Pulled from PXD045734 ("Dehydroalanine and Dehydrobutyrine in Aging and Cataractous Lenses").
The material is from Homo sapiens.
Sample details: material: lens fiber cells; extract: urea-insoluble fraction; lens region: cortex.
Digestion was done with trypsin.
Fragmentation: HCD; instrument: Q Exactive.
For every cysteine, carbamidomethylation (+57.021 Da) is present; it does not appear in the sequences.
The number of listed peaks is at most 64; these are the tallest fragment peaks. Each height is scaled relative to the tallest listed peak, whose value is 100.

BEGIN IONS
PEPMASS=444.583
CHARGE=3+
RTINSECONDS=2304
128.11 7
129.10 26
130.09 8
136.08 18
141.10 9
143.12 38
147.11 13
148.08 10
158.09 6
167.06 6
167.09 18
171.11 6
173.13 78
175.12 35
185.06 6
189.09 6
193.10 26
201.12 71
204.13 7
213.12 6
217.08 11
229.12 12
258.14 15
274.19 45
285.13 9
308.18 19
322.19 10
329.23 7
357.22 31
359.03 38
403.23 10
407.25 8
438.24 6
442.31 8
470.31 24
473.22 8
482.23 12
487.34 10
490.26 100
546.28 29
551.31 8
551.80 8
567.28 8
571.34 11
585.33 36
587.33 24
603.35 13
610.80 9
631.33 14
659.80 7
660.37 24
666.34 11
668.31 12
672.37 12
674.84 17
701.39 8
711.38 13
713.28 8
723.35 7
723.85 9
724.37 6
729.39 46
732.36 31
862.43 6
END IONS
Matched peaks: 175.12 y(1); 274.19 y(2); 403.23 y(3); 490.26 y(4); 603.35 y(5); 660.37 y(6); 862.43 y(8); 357.22 b(3); 470.31 b(4); 585.33 b(5); 672.37 b(6); 729.39 b(7); 158.09 y(1)-17; 711.38 b(7)-18; 329.23 a(3); 442.31 a(4); 701.39 a(7); 258.14 internal-SGI
Rank 1: RTVLDSGISEVR (confidence 0.99)
Mods: none
Formula: C55H98N18O20
Monoisotopic mass: 1330.7205 Da
Intensity explained: 38%
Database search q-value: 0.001
Protein: Alpha-crystallin A chain (CRYAA, P02489)
Residues: 54-65
Termini: one end was not made by the enzyme
Residues the ladder does not order: R1-V3